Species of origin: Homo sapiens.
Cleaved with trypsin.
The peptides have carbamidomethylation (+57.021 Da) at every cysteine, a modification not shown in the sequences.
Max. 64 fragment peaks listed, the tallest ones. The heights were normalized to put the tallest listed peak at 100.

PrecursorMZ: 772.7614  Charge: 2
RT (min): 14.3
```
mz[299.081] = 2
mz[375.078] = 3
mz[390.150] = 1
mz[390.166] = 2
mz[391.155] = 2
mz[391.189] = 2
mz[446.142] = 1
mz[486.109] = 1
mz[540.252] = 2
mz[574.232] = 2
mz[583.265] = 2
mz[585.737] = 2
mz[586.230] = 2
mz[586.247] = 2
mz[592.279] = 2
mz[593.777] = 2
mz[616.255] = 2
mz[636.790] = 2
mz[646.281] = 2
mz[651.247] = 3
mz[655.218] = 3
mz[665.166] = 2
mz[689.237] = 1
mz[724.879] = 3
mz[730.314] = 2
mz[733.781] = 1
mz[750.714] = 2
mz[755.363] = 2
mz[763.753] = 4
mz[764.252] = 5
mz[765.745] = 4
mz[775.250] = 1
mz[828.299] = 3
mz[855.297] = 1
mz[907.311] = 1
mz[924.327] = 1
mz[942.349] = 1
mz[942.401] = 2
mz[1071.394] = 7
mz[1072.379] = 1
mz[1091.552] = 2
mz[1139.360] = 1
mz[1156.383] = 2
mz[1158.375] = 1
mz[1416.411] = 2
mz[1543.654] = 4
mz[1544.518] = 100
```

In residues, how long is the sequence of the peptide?
Its length is 11 residues.

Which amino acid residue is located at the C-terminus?
That is lysine (K).

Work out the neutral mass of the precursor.
Applying (m/z − 1.00728) × 2 yields 1543.508 Da.

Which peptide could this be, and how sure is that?
Y(ph)MVENHGEDY(ph)K
Estimated probability: 0.99

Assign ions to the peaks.
b_2 375.078, y_2 390.150, a_3 446.142, y_9++ 585.737, y_10++ 651.247, prec-H2O++ 763.753, prec-NH3++ 764.252, y_6 828.299, y_7-H2O 924.327, y_7 942.349, y_8 1071.394

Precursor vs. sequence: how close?
Against the calculated m/z of 772.7619, the error is -0.6 ppm.